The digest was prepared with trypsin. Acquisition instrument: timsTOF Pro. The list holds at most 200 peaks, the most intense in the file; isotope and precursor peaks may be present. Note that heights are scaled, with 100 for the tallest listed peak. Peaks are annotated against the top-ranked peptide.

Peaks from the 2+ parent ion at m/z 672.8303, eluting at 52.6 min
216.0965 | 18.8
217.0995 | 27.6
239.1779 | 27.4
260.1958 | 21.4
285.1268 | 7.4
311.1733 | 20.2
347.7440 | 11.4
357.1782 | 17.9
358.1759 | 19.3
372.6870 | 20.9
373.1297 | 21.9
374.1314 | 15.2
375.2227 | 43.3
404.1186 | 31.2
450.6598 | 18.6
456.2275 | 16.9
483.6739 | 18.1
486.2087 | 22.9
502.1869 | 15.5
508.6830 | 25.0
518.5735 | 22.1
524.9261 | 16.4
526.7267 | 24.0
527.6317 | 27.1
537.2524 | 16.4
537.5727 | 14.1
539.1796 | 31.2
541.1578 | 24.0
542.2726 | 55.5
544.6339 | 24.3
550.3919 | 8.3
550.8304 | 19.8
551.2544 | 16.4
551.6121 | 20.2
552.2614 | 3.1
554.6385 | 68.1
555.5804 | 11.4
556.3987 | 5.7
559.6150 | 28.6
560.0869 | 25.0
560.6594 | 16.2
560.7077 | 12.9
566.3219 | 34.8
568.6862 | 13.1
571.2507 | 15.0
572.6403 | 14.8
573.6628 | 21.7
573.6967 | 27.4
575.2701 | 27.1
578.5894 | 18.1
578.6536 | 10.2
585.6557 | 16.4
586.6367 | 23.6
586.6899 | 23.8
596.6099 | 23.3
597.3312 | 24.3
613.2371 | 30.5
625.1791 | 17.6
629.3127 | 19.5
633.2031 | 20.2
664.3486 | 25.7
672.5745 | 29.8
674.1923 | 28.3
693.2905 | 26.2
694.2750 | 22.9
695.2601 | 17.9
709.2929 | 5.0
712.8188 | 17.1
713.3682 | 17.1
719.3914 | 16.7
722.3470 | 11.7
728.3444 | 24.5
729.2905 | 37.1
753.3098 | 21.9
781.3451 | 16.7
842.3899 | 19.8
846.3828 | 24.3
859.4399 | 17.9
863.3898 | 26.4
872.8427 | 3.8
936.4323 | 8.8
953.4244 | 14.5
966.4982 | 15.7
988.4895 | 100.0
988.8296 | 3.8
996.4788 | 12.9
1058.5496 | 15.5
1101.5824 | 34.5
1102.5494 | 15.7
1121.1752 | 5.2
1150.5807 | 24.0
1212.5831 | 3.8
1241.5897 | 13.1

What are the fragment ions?
ion	m/z
a2	216.0965
y2	260.1958
b3	357.1782
y3	375.2227
b4	486.2087
y6-H2O	713.3682
b6	729.2905
b7	842.3899
y7	859.4399
b8-NH3	953.4244
y8	988.4895
y9	1101.5824
y10-H2O	1212.5831

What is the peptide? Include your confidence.
NEIEQDIQDLK [firm]

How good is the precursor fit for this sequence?
That is an error of -8.0 ppm, since the calculated m/z is 672.8357.

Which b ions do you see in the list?
b3, b4, b6 and b7.